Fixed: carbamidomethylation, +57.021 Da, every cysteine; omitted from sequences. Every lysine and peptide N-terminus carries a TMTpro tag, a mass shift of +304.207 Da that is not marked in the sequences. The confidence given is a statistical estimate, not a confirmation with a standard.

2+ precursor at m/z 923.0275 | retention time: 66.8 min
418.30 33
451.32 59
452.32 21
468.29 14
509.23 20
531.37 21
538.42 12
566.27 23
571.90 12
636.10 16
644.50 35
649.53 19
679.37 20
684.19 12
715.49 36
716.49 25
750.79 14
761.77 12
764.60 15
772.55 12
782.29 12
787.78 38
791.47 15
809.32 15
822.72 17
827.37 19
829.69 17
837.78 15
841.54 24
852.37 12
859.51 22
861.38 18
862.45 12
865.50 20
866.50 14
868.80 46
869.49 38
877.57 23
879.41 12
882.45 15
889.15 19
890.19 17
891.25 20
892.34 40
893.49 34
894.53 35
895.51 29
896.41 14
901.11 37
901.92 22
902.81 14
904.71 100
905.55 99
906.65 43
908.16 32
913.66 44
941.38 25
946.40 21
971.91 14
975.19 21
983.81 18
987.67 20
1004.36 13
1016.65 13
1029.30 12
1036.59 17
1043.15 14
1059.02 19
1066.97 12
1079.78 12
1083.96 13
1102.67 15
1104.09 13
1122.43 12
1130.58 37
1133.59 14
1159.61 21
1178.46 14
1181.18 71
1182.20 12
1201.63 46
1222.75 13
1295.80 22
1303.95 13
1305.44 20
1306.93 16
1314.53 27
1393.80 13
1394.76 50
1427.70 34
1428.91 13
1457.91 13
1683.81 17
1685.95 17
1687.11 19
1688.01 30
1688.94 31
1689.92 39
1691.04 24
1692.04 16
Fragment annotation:
ion	m/z
y1	451.32
y2	566.27
y5	913.66
y7	1130.58
y8	1201.63
y10	1427.70
b1	418.30
b2	531.37
b3	644.50
b4	715.49
b5	772.55
b10	1394.76
y1 isotope	452.32
Proposed sequence: ILLAGCPSYDK, 99%
Formula: C71[13C]14H139N15[15N]4O23S | Matched intensity: 19% | Source protein: Bifunctional UDP-N-acetylglucosamine 2-epimerase/N-acetylmannosamine kinase (GNE, Q9Y223) | Protein's organism: Homo sapiens | Observed mass: 1844.040 Da | Residues the ladder does not order: P7-Y9

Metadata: Sample organism: Homo sapiens. Recorded for this sample: material: retina (macular punch inferior to fovea); mixed in multiplex: post-mortem interval 12 h and 18 h, 7 donors; fraction: high pH fraction 34% acetonitrile. Digestion: trypsin. MS/MS on Orbitrap Eclipse, fragmentation by CID. Fragment masses are of low resolution, good to about 0.5 m/z.